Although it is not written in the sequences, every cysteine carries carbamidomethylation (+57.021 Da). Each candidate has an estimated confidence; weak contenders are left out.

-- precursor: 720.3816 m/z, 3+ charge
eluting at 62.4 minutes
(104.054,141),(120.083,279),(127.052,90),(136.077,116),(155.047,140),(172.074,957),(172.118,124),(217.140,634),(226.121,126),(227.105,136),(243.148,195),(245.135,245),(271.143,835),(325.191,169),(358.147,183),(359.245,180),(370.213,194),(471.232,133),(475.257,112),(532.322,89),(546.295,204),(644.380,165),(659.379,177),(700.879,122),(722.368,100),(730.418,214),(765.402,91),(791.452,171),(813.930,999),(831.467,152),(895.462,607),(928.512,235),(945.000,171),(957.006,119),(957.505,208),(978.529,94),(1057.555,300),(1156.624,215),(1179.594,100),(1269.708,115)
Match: GNVVYPEMLVEHFGLDALR
Confidence: very strong, 99%
Competing matches: -
Mods: none
Molecular formula: C98H151N25O28S
Theoretical neutral mass: 2158.0881 Da
Precursor neutral mass: 2158.123 Da
Fragment assignments: {"y3+": 359.245, "y6+": 644.380, "y7+": 791.452, "y8+": 928.512, "y9+": 1057.555, "y10+": 1156.624, "y11+": 1269.708, "y12++": 700.879, "y13++": 765.402, "y14++": 813.930, "y15++": 895.462, "y16++": 945.000, "b2+": 172.074, "b3+": 271.143, "b4+": 370.213, "b2-NH3+": 155.047, "a3+": 243.148, "int. PE": 227.105, "int. PEM": 358.147, "int. PEML": 471.232, "M immonium": 104.054, "F immonium": 120.083, "Y immonium": 136.077}
Probably mixed in: MLADIAVHDAAAFTALAEQAK [z=3] - b2+ 245.135, y4+ 475.257, y5+ 546.295, y6+ 659.379, y7+ 730.418, y8+ 831.467, b12+ 1179.594

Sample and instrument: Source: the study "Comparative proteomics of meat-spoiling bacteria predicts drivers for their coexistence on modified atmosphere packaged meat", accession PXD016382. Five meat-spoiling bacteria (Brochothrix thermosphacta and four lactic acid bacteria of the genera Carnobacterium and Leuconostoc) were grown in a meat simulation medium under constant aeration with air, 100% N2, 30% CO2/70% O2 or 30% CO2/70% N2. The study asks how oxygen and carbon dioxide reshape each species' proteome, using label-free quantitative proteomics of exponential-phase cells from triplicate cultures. Conditions of this sample: material: bacterial cells; medium: meat simulation medium; time: exponential growth phase. The protein sample was treated with trypsin for digestion. Acquired on Q Exactive HF-X with HCD.